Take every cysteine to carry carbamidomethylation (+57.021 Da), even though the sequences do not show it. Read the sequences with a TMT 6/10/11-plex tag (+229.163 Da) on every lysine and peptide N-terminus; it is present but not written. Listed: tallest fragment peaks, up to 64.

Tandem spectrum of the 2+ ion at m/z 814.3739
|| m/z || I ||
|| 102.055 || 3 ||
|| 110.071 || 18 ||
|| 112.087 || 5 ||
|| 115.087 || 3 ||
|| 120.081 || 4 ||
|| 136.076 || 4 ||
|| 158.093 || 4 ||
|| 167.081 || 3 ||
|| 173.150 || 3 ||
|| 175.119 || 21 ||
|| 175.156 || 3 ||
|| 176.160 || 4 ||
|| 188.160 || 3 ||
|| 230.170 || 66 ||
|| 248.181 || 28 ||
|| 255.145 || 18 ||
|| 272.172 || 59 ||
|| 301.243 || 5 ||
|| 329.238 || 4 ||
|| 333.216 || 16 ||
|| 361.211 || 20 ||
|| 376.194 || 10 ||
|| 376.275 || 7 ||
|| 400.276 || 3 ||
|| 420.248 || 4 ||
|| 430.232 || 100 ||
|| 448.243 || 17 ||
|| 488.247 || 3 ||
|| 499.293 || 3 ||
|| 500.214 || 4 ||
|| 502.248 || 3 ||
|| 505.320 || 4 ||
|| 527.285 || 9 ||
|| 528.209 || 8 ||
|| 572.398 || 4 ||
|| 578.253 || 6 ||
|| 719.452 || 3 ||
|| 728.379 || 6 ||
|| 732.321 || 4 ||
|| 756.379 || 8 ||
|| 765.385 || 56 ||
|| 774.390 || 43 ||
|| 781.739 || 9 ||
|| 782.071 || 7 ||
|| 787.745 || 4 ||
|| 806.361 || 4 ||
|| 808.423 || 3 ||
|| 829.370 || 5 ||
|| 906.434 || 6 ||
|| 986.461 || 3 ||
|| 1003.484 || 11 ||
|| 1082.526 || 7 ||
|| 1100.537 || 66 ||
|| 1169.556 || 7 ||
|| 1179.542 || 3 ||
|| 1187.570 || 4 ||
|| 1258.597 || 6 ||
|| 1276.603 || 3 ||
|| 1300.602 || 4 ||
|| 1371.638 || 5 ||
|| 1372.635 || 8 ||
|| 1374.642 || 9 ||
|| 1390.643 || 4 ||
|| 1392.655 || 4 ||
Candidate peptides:
1. MS(+79.97)PPPSSFSEPR (prob. 0.99)
Modifications: phosphorylation on S2; Elemental formula: C65[13C]4H108N16[15N]O24PS; Monoisotopic mass: 1626.7316 Da; Share of listed intensity explained: 65%; Bond coverage: 7 of 11; Measured neutral mass: 1626.733 Da
Matched peaks: b2-H3PO4 (430.23), whole tag (230.17), y10 (1100.54), y2 (272.17), precursor-H3PO4++ (765.39), y1 (175.12), b1 (361.21), y2-NH3 (255.15), a1 (333.22), y9 (1003.48), b3-H3PO4 (527.29), b2 (528.21), y11-H3PO4 (1169.56), y10-H2O (1082.53), b10-H3PO4 (1258.60), y8 (906.43), R-NH3 immonium (112.09), y1-NH3 (158.09), a2 (500.21), F immonium (120.08), b6-H3PO4 (808.42), y9++ (502.25), E immonium (102.06), y4 (488.25), y9-NH3 (986.46)

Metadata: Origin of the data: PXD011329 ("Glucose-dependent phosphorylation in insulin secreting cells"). Organism(s): Rattus norvegicus. Sample details: strain: INS-1E; material: cell lysate; medium: Krebs-Ringer bicarbonate HEPES buffer; extract: TiO2 phosphopeptide-enriched; multiplexed conditions: high glucose 16.7 mM and low glucose 2.5 mM at 5, 30 and 60 min. For digestion, trypsin was used. Which instrument? LTQ Orbitrap Elite.